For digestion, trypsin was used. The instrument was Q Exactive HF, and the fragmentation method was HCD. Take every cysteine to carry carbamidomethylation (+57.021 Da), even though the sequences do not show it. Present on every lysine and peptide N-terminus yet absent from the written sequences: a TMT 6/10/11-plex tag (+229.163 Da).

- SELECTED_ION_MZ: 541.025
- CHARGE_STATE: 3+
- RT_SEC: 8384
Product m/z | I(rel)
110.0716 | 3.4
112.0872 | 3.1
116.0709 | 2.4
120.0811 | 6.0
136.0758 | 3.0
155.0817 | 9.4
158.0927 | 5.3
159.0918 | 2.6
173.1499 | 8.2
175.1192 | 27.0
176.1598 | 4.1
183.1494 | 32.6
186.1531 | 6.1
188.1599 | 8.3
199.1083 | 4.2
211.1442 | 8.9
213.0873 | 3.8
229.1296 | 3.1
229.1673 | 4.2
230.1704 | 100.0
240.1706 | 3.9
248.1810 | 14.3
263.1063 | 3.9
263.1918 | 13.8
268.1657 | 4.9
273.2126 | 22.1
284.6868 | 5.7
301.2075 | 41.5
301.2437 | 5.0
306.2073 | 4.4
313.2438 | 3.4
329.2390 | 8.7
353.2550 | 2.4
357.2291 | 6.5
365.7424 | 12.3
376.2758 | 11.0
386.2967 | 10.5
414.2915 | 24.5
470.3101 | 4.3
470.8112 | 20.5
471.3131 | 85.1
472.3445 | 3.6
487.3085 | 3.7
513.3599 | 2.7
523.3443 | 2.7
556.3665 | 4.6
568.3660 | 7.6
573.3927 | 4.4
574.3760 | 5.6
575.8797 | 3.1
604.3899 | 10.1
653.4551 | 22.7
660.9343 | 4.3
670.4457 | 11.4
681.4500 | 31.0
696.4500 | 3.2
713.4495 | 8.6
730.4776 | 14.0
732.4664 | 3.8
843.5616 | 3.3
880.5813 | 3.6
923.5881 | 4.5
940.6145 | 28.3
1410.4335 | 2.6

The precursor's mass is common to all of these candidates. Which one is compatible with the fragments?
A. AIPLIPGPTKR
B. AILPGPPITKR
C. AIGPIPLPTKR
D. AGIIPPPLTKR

C
Count the b and y ions that match: 7 for A, 9 for B, 14 for C and 9 for D.

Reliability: confident, 99%
Fragment annotation:
230.1704	intact tag
471.3131	b_3
301.2075	b_1
183.1494	internal PI-CO
681.4500	b_5
940.6145	y_6
175.1192	y_1
414.2915	b_2
653.4551	a_5
273.2126	a_1
470.8112	y_6^2
730.4776	y_4
365.7424	y_4^2
386.2967	a_2
604.3899	y_9^2
155.0817	internal GP
211.1442	internal PI
713.4495	y_4-NH3
568.3660	b_4
357.2291	y_4-NH3^2
158.0927	y_1-NH3
268.1657	internal IGP
556.3665	internal PTK
923.5881	y_6-NH3
660.9343	y_10^2
199.1083	internal PT
843.5616	y_5
112.0872	imm(R-NH3)
575.8797	y_8^2